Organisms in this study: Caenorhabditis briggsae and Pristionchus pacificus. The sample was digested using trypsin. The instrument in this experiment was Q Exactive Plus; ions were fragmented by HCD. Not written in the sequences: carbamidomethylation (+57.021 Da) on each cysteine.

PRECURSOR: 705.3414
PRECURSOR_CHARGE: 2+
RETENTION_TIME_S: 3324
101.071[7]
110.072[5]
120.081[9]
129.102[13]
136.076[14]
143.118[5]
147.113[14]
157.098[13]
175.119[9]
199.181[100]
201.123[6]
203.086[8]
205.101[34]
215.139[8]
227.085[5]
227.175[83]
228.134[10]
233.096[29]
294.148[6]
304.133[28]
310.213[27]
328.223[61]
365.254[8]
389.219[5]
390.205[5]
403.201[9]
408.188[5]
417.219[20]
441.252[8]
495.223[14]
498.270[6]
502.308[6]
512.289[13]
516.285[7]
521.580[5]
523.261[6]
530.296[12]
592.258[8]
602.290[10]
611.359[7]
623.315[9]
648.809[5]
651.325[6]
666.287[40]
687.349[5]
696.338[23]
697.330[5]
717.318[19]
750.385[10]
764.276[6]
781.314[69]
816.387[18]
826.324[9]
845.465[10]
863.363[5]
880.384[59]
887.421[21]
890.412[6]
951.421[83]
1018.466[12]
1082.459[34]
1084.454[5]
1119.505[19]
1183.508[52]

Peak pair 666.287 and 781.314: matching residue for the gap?
The spacing of 115.027 matches aspartate (D), whose residue mass is 115.027.

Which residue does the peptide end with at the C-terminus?
Lysine (K).

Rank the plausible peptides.
LLTMAVDGNSNM(+15.99)K
Probability correct: 99%

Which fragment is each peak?
y(1)-18	129.102
y(1)	147.113
a(2)	199.181
int(MA)	203.086
int(TM-28)	205.101
int(LT)	215.139
b(2)	227.175
int(TM)	233.096
y(2)	294.148
int(TMA)	304.133
b(3)-18	310.213
b(3)	328.223
int(TMAV)	403.201
y(3)	408.188
int(LTMA)	417.219
b(4)-18	441.252
y(4)	495.223
a(5)	502.308
b(5)-18	512.289
b(5)	530.296
y(11)(2+)	592.258
y(6)-64	602.290
b(6)-18	611.359
y(6)	666.287
precursor-18(2+)	696.338
y(7)-64	717.318
y(7)	781.314
y(8)-64	816.387
y(8)-17	863.363
y(8)	880.384
y(9)-64	887.421
y(9)	951.421
y(10)-64	1018.466
y(10)	1082.459
y(11)-64	1119.505
y(11)	1183.508

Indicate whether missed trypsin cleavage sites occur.
No.

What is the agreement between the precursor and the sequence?
Against the calculated m/z of 705.3418, the error is -0.6 ppm.

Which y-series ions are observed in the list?
y1, y2, y3, y4, y6, y7, y8, y9, y10 and y11.

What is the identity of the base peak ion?
m/z: 199.181 | Ion: a(2) | Description: the first 2 residues (LL), charge 1+, minus CO